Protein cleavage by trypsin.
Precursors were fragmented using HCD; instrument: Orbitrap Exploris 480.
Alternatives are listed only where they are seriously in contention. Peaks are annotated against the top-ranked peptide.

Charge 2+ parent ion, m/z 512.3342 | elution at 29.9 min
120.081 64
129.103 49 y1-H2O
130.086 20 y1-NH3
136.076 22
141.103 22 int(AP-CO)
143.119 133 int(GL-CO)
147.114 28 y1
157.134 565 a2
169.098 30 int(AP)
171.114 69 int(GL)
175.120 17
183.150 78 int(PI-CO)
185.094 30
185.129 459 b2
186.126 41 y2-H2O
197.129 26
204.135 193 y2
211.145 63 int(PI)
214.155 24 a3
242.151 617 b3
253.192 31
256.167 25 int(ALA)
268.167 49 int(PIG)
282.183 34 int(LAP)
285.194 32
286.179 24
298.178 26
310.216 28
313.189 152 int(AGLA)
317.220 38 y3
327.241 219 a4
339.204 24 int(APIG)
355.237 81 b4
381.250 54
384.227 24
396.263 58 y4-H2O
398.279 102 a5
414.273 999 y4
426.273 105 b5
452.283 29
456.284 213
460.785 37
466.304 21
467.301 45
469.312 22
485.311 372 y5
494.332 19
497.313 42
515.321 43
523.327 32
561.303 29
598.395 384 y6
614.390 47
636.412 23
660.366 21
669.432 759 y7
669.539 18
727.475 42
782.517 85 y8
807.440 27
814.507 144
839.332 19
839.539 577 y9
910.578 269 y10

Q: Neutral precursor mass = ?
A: Applying (m/z − 1.00728) × 2 yields 1022.654 Da.

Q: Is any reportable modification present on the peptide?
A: None to report.

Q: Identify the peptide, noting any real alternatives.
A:
#1 LAGLALAPIGK (99%)

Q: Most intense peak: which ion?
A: Ion y4 is the peak at m/z 414.273: the last 4 residues (PIGK), charge 1+.